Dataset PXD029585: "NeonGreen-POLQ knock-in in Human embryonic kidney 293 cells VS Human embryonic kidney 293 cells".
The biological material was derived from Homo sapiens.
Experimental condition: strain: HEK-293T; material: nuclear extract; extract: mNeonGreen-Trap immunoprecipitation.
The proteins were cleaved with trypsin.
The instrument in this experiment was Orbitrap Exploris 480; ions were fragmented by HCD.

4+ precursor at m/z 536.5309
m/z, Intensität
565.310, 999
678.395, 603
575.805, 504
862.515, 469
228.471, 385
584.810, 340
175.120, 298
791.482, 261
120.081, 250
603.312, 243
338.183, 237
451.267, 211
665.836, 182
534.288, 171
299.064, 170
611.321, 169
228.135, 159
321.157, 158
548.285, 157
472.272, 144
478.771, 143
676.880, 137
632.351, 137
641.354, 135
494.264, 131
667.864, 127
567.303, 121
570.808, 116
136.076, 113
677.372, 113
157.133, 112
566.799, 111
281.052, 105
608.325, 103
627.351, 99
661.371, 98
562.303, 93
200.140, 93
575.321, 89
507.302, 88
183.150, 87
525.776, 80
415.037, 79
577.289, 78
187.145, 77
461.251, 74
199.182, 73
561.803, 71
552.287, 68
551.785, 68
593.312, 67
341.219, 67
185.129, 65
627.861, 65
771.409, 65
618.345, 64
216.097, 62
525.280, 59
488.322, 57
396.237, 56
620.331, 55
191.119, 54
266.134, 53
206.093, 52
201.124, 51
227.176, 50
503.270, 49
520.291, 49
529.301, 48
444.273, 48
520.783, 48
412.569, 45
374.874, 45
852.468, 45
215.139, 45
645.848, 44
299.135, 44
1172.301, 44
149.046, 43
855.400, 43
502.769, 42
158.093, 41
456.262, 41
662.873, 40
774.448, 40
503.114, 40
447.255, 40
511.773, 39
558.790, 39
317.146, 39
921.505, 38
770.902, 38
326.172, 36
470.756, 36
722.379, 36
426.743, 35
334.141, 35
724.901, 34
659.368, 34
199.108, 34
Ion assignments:
175.120	y1
494.264	y8^2
551.785	y9^2
608.325	y10^2
665.836	y11^2
722.379	y12^2
770.902	y13^2
472.272	b4
603.312	b5
158.093	y1-17
575.321	a5
552.287	y9^2 iso1
771.409	y13^2 iso1
Call: RMLAMPIDLDTLSPEERR
ID confidence: 0.90
Not ruled out: n/a
Modifications: none
Calculated mass: 2142.0925 Da
Error: +0.9 ppm
Explained intensity: 13%
Source protein: Large ribosomal subunit protein mL55 (MRPL55, Q7Z7F7)
Protein's organism: Homo sapiens
Neutral mass: 2142.094 Da